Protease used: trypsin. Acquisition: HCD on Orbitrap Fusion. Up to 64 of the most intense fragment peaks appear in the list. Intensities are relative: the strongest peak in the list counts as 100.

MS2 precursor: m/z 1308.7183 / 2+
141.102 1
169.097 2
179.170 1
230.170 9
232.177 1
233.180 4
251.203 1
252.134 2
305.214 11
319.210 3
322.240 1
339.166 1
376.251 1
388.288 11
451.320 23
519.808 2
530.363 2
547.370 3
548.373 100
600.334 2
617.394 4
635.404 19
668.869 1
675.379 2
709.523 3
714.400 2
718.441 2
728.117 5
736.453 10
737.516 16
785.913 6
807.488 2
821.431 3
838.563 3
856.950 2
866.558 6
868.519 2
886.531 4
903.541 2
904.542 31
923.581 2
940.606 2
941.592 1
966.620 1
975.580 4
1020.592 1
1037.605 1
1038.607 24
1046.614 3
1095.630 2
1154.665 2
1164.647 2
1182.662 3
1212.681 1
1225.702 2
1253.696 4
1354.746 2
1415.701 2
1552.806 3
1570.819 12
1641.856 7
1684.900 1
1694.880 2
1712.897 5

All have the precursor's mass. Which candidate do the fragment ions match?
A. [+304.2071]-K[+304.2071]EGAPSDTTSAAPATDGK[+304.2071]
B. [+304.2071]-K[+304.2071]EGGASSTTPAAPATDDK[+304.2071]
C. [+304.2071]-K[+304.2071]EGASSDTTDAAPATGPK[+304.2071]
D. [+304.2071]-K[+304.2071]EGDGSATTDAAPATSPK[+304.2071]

Option D, [+304.2071]-K[+304.2071]EGDGSATTDAAPATSPK[+304.2071]. Ion matches (b and y): 4 for A, 6 for B, 5 for C and 22 for D.

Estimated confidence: confident, 99%
Fragment matches:
ion	m/z
y2	548.373
y6	904.542
b4	1038.607
y1	451.320
y3	635.404
b1	737.516
b10	1570.819
whole tag	305.214
y4	736.453
b11	1641.856
b2	866.558
b10 2+	785.913
b12	1712.897
y7	975.580
y6-H2O	886.531
y3-H2O	617.394
b7	1253.696
b11 2+	821.431
a2	838.563
a1	709.523
b10-H2O	1552.806
y8	1046.614
b6	1182.662
internal-AP	169.097
a6	1154.665
y5	807.488
b3	923.581
a7	1225.702
b8	1354.746
b12-H2O	1694.880
b5	1095.630
y4-H2O	718.441
b6-H2O	1164.647
y2-H2O	530.363
b12 2+	856.950
b4-H2O	1020.592
a12	1684.900
internal-AP-CO	141.102